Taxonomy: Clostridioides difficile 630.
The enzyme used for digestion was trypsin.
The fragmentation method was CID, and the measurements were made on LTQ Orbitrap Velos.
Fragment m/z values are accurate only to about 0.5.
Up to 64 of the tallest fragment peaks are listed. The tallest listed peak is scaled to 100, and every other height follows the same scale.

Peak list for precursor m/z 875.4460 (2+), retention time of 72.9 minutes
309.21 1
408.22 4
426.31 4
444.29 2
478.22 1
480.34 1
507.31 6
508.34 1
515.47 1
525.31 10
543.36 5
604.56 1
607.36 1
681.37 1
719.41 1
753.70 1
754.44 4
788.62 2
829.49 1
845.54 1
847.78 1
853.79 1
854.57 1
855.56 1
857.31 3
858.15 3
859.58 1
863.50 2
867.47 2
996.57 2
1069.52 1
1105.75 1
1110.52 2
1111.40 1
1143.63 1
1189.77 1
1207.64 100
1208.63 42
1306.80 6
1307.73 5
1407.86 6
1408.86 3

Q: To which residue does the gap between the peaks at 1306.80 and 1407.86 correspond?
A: The observed gap, 101.06, agrees with the residue mass of threonine (T), 101.05.

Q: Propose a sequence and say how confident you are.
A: VGSVTVPNEIFEAMTR
Conf.: 99%

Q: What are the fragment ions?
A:
426.31: b5-H2O
444.29: b5
525.31: b6-H2O
543.36: b6
607.36: y5
867.47: y7
1143.63: b11
1207.64: y10
1208.63: y10 isotope
1306.80: y11
1307.73: y11 isotope
1407.86: y12
1408.86: y12 isotope